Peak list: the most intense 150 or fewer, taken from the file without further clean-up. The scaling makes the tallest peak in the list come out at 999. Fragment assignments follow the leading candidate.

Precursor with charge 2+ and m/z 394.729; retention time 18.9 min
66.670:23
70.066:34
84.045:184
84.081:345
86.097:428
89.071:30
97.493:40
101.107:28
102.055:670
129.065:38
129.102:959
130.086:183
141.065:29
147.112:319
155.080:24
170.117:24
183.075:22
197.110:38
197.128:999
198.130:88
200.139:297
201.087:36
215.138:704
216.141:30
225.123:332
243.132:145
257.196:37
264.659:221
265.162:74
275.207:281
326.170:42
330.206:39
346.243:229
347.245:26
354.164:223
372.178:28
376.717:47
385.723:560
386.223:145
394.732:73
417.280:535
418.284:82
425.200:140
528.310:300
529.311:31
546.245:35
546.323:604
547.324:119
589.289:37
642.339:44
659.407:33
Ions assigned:
- 147.112: y1+
- 275.207: y2+
- 346.243: y3+
- 417.280: y4+
- 546.323: y5+
- 659.407: y6+
- 330.206: y6++
- 243.132: b2+
- 372.178: b3+
- 642.339: b6+
- 129.102: y1-H2O+
- 130.086: y1-NH3+
- 257.196: y2-H2O+
- 528.310: y5-H2O+
- 264.659: y5-H2O++
- 225.123: b2-H2O+
- 354.164: b3-H2O+
- 425.200: b4-H2O+
- 102.055: a1+
- 215.138: a2+
- 385.723: prec-H2O++
- 183.075: internal EA-H2O
- 200.139: internal AK
- 201.087: internal EA
- 84.045: immonium E-H2O
- 84.081: immonium K-NH3
- 86.097: immonium L/I
- 101.107: immonium K
- 216.141: a2+ 13C
- 265.162: y5-H2O++ 13C
- 347.245: y3+ 13C
- 386.223: prec-H2O++ 13C
- 418.284: y4+ 13C
- 529.311: y5-H2O+ 13C
- 547.324: y5+ 13C
Peptide candidates:
1. ELEAAKK - firm, 99%
Modified residues: none; Chemical formula: C34H61N9O12; Monoisotopic mass: 787.4440 Da; Intensity explained: 84%; Bonds covered: 6 of 6; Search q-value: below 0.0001; Observed mass: 787.443 Da; Stretches of unproven order: none

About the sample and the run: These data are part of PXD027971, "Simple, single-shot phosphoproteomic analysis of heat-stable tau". The study's record names Macaca mulatta and Rattus norvegicus. Conditions of this sample: material: dorsolateral prefrontal cortex; time: 25.3 years of age; age group: aged; extract: heat-stable fraction, total lysate (unenriched). Enzyme: trypsin. Acquisition was done on Q Exactive.